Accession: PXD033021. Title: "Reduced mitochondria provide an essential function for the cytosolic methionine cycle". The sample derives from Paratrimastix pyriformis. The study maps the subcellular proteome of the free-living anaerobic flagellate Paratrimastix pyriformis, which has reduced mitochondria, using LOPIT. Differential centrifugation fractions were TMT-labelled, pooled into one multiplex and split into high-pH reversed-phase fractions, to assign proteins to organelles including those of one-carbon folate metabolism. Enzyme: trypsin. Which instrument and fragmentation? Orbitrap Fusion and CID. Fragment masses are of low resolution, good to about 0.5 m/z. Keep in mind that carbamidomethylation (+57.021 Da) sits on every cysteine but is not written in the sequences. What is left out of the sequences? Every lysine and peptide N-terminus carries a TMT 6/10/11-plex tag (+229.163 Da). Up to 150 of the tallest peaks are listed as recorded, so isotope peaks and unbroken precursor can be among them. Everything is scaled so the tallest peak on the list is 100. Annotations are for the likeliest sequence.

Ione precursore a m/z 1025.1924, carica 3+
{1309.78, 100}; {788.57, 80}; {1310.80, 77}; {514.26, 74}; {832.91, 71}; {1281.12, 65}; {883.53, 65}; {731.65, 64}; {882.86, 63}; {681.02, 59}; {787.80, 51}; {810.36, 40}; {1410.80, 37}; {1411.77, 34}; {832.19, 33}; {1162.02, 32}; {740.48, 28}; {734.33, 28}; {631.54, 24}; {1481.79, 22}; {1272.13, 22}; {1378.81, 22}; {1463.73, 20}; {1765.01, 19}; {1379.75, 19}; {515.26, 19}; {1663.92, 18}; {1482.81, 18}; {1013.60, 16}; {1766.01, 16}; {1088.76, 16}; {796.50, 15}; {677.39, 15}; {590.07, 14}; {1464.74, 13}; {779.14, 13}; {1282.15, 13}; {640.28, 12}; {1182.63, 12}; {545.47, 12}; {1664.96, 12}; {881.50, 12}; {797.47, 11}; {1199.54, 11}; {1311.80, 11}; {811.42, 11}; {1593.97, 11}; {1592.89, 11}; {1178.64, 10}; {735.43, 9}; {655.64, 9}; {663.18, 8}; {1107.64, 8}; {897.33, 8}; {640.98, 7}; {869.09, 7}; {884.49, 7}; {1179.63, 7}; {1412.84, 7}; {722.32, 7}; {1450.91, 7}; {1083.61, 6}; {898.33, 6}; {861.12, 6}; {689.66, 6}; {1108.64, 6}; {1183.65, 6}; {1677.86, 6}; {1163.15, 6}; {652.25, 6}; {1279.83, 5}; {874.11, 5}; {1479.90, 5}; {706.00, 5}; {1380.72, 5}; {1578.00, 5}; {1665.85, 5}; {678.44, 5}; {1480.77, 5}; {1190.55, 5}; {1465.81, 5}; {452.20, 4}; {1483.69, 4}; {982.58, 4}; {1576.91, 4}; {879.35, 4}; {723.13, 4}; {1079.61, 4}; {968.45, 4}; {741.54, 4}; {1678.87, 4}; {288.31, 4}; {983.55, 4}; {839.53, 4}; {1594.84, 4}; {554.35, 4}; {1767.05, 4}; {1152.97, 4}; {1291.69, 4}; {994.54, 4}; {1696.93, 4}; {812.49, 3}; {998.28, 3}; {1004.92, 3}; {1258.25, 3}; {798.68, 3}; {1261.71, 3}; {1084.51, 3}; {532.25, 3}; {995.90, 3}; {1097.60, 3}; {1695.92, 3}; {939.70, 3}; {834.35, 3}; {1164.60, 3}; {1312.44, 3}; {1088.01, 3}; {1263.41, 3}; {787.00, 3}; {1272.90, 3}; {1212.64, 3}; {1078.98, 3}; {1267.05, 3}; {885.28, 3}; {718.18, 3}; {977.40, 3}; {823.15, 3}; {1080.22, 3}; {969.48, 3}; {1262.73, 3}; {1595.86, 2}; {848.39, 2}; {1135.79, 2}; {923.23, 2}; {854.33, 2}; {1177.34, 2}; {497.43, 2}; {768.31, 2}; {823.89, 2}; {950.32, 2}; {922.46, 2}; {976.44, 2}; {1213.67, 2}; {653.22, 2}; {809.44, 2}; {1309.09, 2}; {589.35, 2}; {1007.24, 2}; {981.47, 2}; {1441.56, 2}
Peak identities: 288.31 [y(2)]; 514.26 [y(4)]; 677.39 [y(5)]; 734.33 [y(6)]; 881.50 [y(7)]; 982.58 [y(8)]; 1083.61 [y(9)]; 1212.64 [y(10)]; 1309.78 [y(11)]; 655.64 [y(11)²⁺]; 1410.80 [y(12)]; 1481.79 [y(13)]; 1695.92 [y(15)]; 532.25 [b(4)]; 810.36 [b(6)]; 994.54 [b(8)]; 1107.64 [b(9)]; 1178.64 [b(10)]; 590.07 [b(10)²⁺]; 1279.83 [b(11)]; 1378.81 [b(12)]; 1479.90 [b(13)]; 740.48 [b(13)²⁺]; 1592.89 [b(14)]; 1663.92 [b(15)]; 832.91 [b(15)²⁺]; 1765.01 [b(16)]; 882.86 [b(16)²⁺]; 1199.54 [b(22)²⁺]; 1281.12 [b(23)²⁺]; 1291.69 [y(11)-H2O]; 1463.73 [y(13)-H2O]; 1261.71 [b(11)-H2O]; 731.65 [b(13)-H2O²⁺]; 1162.02 [b(21)-H2O²⁺]; 1272.13 [y(23)²⁺ or b(23)-H2O²⁺]; 515.26 [y(4) M+1]; 678.44 [y(5) M+1]; 735.43 [y(6) M+1]; 811.42 [b(6) M+1]; 1084.51 [y(9) M+1]; 1108.64 [b(9) M+1]; 1179.63 [b(10) M+1]; 1213.67 [y(10) M+1]; 1262.73 [b(11)-H2O M+1]; 1310.80 [y(11) M+1]; 1379.75 [b(12) M+1]; 1411.77 [y(12) M+1]; 1464.74 [y(13)-H2O M+1]; 1480.77 [b(13) M+1]; 1482.81 [y(13) M+1]; 1593.97 [b(14) M+1]; 1664.96 [b(15) M+1]; 1696.93 [y(15) M+1]; 1766.01 [b(16) M+1]
ID: GGGMMFPSLATVTLATPETTFGYPEIR - 0.98
PTMs: only the fixed ones | Chemical formula: C136[13C]4H218N31[15N]O41S2 | Calculated mass: 3072.5503 Da | Bonds covered: 19 of 26 | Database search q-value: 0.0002 | Organism: Paratrimastix pyriformis | Neutral mass: 3072.555 Da | Stretches of unproven order: G1-M4, M5-F6, P7-S8, P24-E25, I26-R27